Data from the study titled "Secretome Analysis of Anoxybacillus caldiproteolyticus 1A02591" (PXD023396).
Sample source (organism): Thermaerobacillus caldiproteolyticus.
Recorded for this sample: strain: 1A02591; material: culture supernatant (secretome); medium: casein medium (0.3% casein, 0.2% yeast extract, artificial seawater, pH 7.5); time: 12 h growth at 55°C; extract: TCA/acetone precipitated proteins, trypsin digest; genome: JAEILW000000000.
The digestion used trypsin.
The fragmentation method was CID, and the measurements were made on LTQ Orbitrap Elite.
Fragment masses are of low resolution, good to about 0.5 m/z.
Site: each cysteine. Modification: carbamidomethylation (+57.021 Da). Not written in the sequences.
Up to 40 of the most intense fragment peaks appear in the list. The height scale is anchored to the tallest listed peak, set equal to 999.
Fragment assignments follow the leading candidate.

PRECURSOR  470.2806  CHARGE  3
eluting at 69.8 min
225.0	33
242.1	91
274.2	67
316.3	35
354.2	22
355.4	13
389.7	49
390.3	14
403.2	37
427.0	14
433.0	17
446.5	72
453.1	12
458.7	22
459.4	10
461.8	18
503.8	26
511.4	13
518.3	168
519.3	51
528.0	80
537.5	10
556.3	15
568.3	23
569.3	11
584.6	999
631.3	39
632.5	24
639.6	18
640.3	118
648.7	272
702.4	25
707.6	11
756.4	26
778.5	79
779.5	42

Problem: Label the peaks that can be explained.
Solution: b2-NH3 = 225.0; b2 = 242.1; y2 = 274.2; y5++ = 316.3; b6++ = 354.2; b7++ = 389.7; y3 = 403.2; b8++ = 446.5; b9++ = 503.8; b4 = 511.4; y4 = 518.3; y4 isotope = 519.3; y9++ = 528.0; b10++ = 568.3; y10++ = 584.6; y5 = 631.3; y11++ = 648.7; y6 = 702.4; b7 = 778.5; b7 isotope = 779.5

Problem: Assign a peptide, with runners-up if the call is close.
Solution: IQLRPVAIDEVR
Assignment confidence: 0.99

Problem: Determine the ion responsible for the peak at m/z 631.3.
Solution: At m/z 631.3 the ion is y5, which denotes the last 5 residues (IDEVR), charge 1+.

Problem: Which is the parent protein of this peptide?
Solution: Dihydrolipoyllysine-residue succinyltransferase component of 2-oxoglutarate dehydrogenase complex (HNR31_002983, A0A7W0BZM2), residues 361 to 372.

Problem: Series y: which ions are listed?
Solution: y2, y3, y4, y5, y6, y9, y10 and y11.